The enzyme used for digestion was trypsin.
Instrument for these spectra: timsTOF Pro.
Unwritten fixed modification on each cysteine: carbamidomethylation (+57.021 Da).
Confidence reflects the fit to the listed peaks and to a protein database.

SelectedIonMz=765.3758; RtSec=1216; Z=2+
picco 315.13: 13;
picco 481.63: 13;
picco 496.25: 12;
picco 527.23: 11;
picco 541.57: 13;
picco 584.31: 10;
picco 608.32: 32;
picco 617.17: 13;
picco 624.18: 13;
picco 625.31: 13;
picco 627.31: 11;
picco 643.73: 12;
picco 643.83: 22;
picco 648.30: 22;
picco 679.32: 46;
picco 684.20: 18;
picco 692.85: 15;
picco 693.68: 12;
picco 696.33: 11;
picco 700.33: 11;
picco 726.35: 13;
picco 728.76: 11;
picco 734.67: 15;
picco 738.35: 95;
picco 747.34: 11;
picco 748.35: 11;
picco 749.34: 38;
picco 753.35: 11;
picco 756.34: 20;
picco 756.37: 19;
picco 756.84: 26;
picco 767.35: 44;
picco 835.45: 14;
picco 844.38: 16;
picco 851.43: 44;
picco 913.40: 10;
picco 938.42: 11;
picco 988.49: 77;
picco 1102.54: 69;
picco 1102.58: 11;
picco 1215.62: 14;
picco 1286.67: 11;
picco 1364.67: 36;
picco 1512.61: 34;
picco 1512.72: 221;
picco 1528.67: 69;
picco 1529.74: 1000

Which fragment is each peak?
y6	738.35
y7 +I	851.43
y8 +H	988.49
y9 +N	1102.54
y10 +I	1215.62
y10++	608.32
y11 +A	1286.67
y11++	643.83
b3 +NEA	315.13
b6 +INH	679.32
parent-H2O++	756.37
parent	1529.74

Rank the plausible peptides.
* NEAINHINTGYQR (confidence 99%)

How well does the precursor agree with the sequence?
The calculated m/z is 765.3764, so the error is -0.8 ppm.

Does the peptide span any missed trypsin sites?
It has none.